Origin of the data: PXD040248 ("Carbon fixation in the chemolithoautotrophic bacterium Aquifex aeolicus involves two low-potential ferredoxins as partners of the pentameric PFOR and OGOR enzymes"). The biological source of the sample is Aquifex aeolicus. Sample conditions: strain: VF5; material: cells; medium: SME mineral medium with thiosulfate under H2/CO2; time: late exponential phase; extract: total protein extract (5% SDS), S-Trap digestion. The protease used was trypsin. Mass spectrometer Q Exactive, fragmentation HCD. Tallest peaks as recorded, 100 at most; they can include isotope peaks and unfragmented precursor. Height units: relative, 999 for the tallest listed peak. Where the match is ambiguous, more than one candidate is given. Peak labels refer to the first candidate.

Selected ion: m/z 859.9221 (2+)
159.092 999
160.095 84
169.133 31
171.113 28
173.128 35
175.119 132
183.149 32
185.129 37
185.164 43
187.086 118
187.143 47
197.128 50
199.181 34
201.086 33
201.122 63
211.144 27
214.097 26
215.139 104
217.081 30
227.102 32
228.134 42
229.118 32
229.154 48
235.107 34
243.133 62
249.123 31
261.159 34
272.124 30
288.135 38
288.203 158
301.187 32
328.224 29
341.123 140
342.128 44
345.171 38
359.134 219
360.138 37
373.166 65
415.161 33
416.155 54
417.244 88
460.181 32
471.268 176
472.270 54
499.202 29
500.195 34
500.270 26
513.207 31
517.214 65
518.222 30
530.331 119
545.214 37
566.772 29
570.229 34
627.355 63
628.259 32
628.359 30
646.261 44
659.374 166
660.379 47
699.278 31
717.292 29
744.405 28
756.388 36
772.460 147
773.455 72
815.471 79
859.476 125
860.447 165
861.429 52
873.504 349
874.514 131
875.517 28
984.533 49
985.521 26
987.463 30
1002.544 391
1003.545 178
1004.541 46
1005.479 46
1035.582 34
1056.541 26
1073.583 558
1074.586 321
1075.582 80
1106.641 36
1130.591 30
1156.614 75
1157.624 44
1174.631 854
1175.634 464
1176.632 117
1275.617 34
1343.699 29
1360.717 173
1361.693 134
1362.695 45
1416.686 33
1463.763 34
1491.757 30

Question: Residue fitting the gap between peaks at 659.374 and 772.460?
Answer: Gap: 113.086 | Match: leucine or isoleucine (L/I) | Residue mass: 113.084

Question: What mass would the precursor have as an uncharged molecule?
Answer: 1717.830 Da, from (m/z − 1.00728) × 2.

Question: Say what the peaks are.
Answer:
* 159.092 = Imm-W
* 160.095 = Imm-W isotope
* 175.119 = y1
* 187.143 = internal TL-CO
* 197.128 = internal TL-H2O
* 201.086 = internal AE
* 215.139 = internal TL
* 243.133 = internal LE
* 288.135 = internal WT
* 288.203 = y2
* 341.123 = b3-H2O
* 342.128 = b3-H2O isotope
* 345.171 = internal WW-CO
* 359.134 = b3
* 360.138 = b3 isotope
* 373.166 = internal WW
* 417.244 = y3
* 530.331 = y4
* 545.214 = b4
* 628.259 = b5-H2O
* 646.261 = b5
* 659.374 = y5
* 660.379 = y5 isotope
* 717.292 = b6
* 772.460 = y6
* 873.504 = y7
* 874.514 = y7 isotope
* 875.517 = y7 2nd isotope
* 984.533 = y8-H2O
* 985.521 = y8-NH3
* 1002.544 = y8
* 1003.545 = y8 isotope
* 1004.541 = y8 2nd isotope
* 1073.583 = y9
* 1074.586 = y9 isotope
* 1075.582 = y9 2nd isotope
* 1156.614 = y10-H2O
* 1157.624 = y10-H2O isotope
* 1174.631 = y10
* 1175.634 = y10 isotope
* 1176.632 = y10 2nd isotope
* 1343.699 = y11-NH3
* 1360.717 = y11

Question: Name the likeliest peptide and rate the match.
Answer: GDWWTAETLELELR 0.99

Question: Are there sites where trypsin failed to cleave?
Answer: There are none.